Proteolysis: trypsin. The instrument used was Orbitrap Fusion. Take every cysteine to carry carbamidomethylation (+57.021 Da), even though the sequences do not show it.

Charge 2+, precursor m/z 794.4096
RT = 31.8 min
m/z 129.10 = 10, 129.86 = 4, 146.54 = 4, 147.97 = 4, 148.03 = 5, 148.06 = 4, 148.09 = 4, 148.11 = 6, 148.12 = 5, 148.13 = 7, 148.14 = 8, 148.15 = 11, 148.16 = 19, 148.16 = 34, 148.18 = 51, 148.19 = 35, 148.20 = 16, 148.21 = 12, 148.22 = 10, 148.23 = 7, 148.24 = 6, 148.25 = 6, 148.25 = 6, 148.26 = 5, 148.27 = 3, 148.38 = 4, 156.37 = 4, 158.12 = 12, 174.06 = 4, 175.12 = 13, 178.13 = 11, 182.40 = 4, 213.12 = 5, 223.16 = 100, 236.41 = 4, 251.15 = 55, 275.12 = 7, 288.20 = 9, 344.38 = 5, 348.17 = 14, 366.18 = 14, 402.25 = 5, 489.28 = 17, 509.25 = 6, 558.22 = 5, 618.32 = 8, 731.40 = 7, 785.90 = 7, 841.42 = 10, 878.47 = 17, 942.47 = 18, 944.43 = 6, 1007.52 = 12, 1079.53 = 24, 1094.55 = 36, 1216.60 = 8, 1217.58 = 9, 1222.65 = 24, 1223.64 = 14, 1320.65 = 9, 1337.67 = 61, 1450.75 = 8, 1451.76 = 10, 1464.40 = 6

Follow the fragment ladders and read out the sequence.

Precursor m/z = 794.4096, charge = 2+, neutral mass = 1586.805 Da.

y ladder (C-terminus first), start = water + proton (19.018):
y1 175.12: +156.10 = R
y3 402.25: +227.13 = possibly A + R, or L/I + N, or Q + V (order not shown)
y4 489.28: +87.03 = S
y5 618.32: +129.04 = E
y6 731.40: +113.08 = L/I
y7 878.47: +147.07 = F
y8 1007.52: +129.05 = E
y9 1094.55: +87.03 = S
y10 1222.65: +128.10 = K
y11 1337.67: +115.02 = D
y12 1450.75: +113.08 = L/I
The last y ion falls 137.06 short of MH+, which corresponds to H

b-ion series, N-terminus onward, starting at 1.007 (a proton):
b2 251.15: +250.14 = possibly H + L/I (order not shown)
b3 366.18: +115.03 = D

Partial sequence: HLDKSEFLES<227.13>R. L is written for L/I.

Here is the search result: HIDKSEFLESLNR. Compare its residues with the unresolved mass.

227.13: LN, 227.127 by calculation
Calculated mass 1586.805 Da; observed 1586.805 Da.

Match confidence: very high, 99%
Fragment ions: 223.16 (a2); 1337.67 (y11); 251.15 (b2); 1094.55 (y9); 1222.65 (y10); 489.28 (y4); 878.47 (y7); 348.17 (b3-18); 366.18 (b3); 175.12 (y1); 1007.52 (y8); 1451.76 (y12 iso1); 1450.75 (y12); 618.32 (y5); 731.40 (y6); 785.90 (p-17(2+)); 402.25 (y3)